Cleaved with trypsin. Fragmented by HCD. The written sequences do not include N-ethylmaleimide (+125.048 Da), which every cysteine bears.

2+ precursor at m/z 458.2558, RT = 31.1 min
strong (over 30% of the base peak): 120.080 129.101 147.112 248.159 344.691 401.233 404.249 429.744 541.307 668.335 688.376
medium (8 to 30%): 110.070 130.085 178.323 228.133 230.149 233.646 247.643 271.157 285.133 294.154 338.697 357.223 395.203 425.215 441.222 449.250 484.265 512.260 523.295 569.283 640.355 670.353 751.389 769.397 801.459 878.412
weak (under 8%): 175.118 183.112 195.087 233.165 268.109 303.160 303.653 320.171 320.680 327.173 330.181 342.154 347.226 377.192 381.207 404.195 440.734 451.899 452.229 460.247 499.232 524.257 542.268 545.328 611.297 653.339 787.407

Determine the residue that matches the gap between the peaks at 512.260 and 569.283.
The observed gap, 57.023, agrees with the residue mass of glycine (G), 57.021.

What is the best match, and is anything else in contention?
- GGLFHGVTK - very high

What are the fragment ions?
* 688.38 = y6
* 541.31 = y5
* 404.25 = y4
* 344.69 = y6(2+)
* 129.10 = y1-18
* 147.11 = y1
* 429.74 = y8(2+)
* 248.16 = y2
* 401.23 = y7(2+)
* 120.08 = F immonium
* 228.13 = b3
* 130.09 = y1-17
* 769.40 = b8
* 110.07 = H immonium
* 512.26 = b5
* 484.27 = a5
* 751.39 = b8-18
* 569.28 = b6
* 285.13 = int FH
* 294.15 = int HGV
* 801.46 = y7
* 449.25 = p-18(2+)
* 271.16 = y5(2+)
* 441.22 = int FHGV
* 230.15 = y2-18
* 523.30 = y5-18
* 395.20 = int HGVT
* 195.09 = int HG
* 342.15 = int FHG
* 347.23 = y3

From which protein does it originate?
acetylglutamate kinase (RHTO0S_01e06678g, A0A061AKB4, Rhodotorula toruloides), residues 280 to 288 (other genes whose proteins hold it: 2).

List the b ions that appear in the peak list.
b3, b5, b6 and b8.